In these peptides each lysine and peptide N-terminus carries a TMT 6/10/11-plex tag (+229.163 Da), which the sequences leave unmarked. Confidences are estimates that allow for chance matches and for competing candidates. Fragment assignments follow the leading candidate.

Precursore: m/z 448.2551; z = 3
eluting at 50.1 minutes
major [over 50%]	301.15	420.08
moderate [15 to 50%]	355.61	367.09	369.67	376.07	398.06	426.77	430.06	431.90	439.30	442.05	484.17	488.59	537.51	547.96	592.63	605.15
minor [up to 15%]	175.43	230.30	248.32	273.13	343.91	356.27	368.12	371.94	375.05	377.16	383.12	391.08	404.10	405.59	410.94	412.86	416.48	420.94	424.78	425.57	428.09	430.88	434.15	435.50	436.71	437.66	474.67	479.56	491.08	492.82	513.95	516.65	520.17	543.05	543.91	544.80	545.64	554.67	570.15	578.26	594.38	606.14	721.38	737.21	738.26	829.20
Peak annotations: 376.07 y1 +K; 491.08 y2 +D; 547.96 y3 +G; 605.15 y4 +G; 829.20 y6 +E(-h2o)L; 488.59 y7²⁺ +F; 367.09 b1 +H; 369.67 b4²⁺ +FE(-h2o)L; 398.06 b5²⁺ +G; 426.77 b6²⁺ +G; 484.17 b7²⁺ +D; 442.05 p-H2O³⁺; 368.12 b1 iso1; 606.14 y4 iso1
Possible peptides:
1. HFE(-h2o)LGGDK	0.85
PTMs: dehydration on E3
Molecular formula: C56[13C]8H97N13[15N]2O16
Monoisotopic mass: 1341.7447 Da
Mass error: -0.9 ppm
Cleavages seen: 6 of 7
Precursor neutral mass: 1341.743 Da

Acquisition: Sample species: Homo sapiens. The sample: strain: WM3918; material: melanoma cells; genotype: CRKL overexpression; extract: anti-V5 immunoprecipitation; multiplexed groups: V5-tagged CRKL bait (6 replicates) and untagged CRKL control (5 replicates). The digesting enzyme was trypsin. Acquired on Orbitrap Fusion Lumos with CID. The fragment scans are low resolution (about ±0.5 m/z).